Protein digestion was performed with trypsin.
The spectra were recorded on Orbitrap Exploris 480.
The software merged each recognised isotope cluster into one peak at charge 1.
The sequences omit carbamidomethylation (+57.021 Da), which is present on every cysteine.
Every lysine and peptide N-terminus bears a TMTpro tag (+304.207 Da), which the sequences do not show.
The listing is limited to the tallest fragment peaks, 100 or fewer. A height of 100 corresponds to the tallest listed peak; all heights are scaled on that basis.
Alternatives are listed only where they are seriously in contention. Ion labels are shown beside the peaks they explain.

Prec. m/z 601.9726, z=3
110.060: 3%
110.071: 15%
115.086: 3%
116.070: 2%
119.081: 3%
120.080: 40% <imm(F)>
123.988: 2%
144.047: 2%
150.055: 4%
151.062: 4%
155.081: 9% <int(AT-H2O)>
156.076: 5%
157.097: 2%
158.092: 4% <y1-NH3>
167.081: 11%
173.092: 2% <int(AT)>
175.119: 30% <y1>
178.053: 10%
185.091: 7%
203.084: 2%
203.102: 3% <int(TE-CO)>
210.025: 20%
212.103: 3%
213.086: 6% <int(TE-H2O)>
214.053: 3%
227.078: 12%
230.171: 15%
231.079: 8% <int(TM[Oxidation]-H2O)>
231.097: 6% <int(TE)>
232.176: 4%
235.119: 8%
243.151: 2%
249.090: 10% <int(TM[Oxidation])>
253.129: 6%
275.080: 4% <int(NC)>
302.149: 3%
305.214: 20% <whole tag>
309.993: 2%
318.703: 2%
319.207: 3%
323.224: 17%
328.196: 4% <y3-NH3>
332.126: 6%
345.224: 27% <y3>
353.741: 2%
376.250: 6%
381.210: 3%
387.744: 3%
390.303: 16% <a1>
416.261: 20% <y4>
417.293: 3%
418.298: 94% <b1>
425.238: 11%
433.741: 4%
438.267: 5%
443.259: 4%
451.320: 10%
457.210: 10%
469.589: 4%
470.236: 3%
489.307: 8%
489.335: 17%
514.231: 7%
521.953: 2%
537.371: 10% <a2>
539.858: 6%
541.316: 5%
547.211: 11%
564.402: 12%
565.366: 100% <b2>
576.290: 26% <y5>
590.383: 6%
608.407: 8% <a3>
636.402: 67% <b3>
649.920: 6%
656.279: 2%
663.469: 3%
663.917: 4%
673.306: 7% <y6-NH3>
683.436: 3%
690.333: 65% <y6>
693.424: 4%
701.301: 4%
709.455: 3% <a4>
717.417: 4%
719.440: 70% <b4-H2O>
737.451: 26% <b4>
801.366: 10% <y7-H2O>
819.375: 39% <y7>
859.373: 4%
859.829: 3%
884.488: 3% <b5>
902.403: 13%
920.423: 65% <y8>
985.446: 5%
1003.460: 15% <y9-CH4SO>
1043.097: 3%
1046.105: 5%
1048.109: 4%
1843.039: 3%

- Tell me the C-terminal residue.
  It is arginine (R).

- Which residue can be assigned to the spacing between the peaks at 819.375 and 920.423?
  The observed gap, 101.048, agrees with the residue mass of threonine (T), 101.048.

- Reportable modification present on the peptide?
  Yes, this peptide carries oxidation on M5.

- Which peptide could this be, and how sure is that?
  {"LFATM[Oxidation]TENCAGLR": "near certain, 99%"}

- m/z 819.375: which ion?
  m/z 819.375 corresponds to y7, i.e. the last 7 residues (ENCAGLR), charge 1+.

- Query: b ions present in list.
  b1, b2, b3, b4 and b5.

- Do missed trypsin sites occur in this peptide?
  Count: 0.